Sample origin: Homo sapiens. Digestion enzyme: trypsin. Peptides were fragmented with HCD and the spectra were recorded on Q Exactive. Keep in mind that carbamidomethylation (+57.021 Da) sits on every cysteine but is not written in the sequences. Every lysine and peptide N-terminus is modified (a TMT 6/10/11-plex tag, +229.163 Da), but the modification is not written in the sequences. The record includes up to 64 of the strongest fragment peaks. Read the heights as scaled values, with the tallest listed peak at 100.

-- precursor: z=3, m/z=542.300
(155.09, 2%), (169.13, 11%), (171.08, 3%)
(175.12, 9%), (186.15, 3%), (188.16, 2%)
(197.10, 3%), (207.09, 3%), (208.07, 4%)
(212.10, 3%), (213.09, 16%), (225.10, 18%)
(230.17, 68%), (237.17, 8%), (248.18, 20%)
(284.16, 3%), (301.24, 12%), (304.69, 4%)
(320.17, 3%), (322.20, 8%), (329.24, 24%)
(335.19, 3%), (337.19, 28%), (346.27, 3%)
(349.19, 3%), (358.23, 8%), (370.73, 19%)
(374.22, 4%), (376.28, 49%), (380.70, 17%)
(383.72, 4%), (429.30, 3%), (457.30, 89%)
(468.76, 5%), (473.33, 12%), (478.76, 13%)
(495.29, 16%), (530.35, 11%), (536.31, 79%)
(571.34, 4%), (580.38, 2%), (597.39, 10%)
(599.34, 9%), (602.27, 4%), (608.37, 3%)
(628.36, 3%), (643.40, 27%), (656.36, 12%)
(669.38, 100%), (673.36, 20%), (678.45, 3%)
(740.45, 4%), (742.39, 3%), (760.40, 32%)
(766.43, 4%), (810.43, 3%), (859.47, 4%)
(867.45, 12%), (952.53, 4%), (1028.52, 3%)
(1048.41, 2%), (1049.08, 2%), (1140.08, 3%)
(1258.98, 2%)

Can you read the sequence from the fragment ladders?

For precursor m/z 542.300 and charge 3+: neutral mass 1623.878 Da.

The y series goes from the C-terminus, and its starting value is water plus a proton (19.018):
y1 376.28: +357.26 = K(+229.16)
y2 536.31: +160.03 = C(+57.02)
y3 673.36: +137.05 = H
y4 760.40: +87.04 = S
y5 859.47: +99.07 = V
From the final y ion to the full peptide (MH+): 765.42 = a gap that this step does not resolve

b series read N-terminus first; origin at a proton (1.007):
b1 329.24: +328.23 = V with the terminal +229.16
b2 457.30: +128.06 = Q
b4 669.38: +212.08 = possibly D + P (order not shown)
b5 766.43: +97.05 = P
b7 952.53: +186.10 = possibly S + V (order not shown)
Delta (MH+ - H2O - last b): 654.34 = a gap that this step does not resolve

These steps get as far as VQ<212.08>PVSHCK, leaving the gaps open.

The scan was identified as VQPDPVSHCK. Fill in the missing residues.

- PD: calculated 212.080, observed 212.08
The peptide's calculated mass is 1623.881 Da.

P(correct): 99%
Peak annotations: y1 = 376.28; y2 = 536.31; y3 = 673.36; y3²⁺ = 337.19; y4 = 760.40; y4²⁺ = 380.70; y5 = 859.47; y6²⁺ = 478.76; b1 = 329.24; b2 = 457.30; b4 = 669.38; b5 = 766.43; b7 = 952.53; y4-H2O = 742.39; a1 = 301.24; a2 = 429.30; int(SH-CO) = 197.10; int(SH-H2O) = 207.09; int(PD) = 213.09; int(SH) = 225.10; int(PVS) = 284.16; cleaved tag = 230.17